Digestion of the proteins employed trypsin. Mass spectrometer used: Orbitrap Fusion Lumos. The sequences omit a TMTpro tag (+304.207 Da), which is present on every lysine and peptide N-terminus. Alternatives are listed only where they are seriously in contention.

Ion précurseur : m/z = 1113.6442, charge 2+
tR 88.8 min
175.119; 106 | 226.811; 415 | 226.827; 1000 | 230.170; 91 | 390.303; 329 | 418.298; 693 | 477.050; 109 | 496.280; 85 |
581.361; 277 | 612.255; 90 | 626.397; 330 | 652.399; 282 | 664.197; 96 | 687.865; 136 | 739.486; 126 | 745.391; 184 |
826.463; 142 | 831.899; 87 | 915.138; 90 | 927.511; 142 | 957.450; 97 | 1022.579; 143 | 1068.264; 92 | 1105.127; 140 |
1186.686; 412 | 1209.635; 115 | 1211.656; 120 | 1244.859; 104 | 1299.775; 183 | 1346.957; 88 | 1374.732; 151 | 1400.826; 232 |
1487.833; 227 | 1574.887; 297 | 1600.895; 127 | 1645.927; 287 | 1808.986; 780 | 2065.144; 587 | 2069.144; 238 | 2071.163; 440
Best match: IYASSTIGNYILPAVIAR 99%
Molecular formula: C97[13C]7H169N23[15N]2O28; Mass error: -0.3 ppm; Explained intensity: 55%; Residues the ladder does not order: G8-N9, P13-A17
Fragment matches: {"1808.99": "y(17)+", "418.30": "b(1)+", "1186.69": "y(11)+", "626.40": "y(6)+", "390.30": "a(1)+", "1574.89": "y(15)+", "1645.93": "y(16)+", "652.40": "b(3)+", "581.36": "b(2)+", "1400.83": "y(13)+", "1299.78": "y(12)+", "1374.73": "b(10)+", "1022.58": "b(7)-H2O+", "826.46": "b(5)+", "927.51": "b(6)+", "1105.13": "precursor-NH3++", "1600.90": "b(12)+", "739.49": "y(7)+", "1211.66": "b(9)+", "175.12": "y(1)+"}